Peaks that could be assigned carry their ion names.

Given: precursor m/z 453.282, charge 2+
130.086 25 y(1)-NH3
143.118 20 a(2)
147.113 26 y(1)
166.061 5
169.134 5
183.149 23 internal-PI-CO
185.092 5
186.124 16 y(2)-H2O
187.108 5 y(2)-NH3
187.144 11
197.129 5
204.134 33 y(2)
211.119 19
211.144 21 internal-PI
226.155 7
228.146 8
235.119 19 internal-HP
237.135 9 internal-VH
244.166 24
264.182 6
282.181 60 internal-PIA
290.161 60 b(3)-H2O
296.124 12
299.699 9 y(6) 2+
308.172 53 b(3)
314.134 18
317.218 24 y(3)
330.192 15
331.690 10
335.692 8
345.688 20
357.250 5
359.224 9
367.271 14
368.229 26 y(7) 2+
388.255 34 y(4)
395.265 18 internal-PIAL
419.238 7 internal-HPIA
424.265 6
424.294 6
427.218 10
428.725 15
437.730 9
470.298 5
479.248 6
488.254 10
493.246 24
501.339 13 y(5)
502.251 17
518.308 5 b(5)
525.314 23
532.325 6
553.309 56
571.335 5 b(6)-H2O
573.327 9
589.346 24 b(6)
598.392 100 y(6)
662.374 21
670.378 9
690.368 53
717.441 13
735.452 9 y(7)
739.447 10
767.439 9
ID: AVHPIALGK (confident, 99%)
Explained intensity: 55%
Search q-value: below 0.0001
From protein: dihydropyrimidine dehydrogenase (NADP(+)) (KK1_037821, A0A151REK5)
Neutral mass: 904.549 Da

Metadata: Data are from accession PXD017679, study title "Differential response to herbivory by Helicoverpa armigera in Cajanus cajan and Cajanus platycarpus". The material is from Cajanus cajan. Experimental condition: material: leaf. Peptides were generated by digestion with trypsin. Which instrument? Q Exactive HF.